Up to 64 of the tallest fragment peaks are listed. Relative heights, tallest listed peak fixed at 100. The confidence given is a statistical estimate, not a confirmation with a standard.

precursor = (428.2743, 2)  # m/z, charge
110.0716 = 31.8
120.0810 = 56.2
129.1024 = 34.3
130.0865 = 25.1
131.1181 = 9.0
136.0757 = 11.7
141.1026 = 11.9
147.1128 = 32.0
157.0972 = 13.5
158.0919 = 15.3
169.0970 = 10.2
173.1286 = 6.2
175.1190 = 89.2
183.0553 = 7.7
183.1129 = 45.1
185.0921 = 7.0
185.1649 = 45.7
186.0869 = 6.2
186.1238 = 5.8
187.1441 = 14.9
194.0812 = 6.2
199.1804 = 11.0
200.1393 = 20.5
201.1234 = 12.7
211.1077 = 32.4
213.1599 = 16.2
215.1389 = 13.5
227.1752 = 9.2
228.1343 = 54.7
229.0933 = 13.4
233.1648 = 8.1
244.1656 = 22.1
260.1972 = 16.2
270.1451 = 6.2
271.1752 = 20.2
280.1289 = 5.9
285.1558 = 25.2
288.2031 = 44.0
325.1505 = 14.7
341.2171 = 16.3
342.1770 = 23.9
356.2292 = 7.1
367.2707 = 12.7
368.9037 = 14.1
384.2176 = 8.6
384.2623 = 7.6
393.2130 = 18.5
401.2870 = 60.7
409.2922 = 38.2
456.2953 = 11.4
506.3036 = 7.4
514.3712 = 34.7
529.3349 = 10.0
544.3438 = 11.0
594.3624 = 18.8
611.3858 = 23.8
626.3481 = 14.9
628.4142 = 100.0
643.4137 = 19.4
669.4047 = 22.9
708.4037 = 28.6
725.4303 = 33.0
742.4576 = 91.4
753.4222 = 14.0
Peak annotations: 175.1190 (y1 +R); 288.2031 (y2 +I); 401.2870 (y3 +L); 514.3712 (y4 +I); 628.4142 (y5 +N); 742.4576 (y6 +N); 228.1343 (b2 +LN); 342.1770 (b3 +N); 158.0919 (y1-NH3); 271.1752 (y2-NH3); 384.2623 (y3-NH3); 611.3858 (y5-NH3); 725.4303 (y6-NH3); 211.1077 (b2-NH3); 325.1505 (b3-NH3); 200.1393 (a2); 199.1804 (IL-CO internal); 227.1752 (IL internal); 229.0933 (NN internal); 341.2171 (NIL internal)
Interpretation: LNNILIR (85%); LNNLLLR (5%); INNILLR (5%)
The I/L forms fit the peaks equally well.
Mods: none | Calculated monoisotopic mass: 854.5338 Da | Precursor mass error: +0.3 ppm | Explained intensity: 48% | Neutral mass: 854.534 Da | Residues whose order the peaks leave open: none

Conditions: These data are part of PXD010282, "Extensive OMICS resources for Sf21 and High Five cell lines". The study covers Spodoptera frugiperda and Trichoplusia ni. Sample details: strain: Sf21; material: cells; extract: tryptic peptides, high pH reversed-phase prefractionated; method: MaxQuant Andromeda peak list, HCD FTMS. Proteins were subjected to digestion with trypsin. Note that fragments of known charge are reported as if singly charged.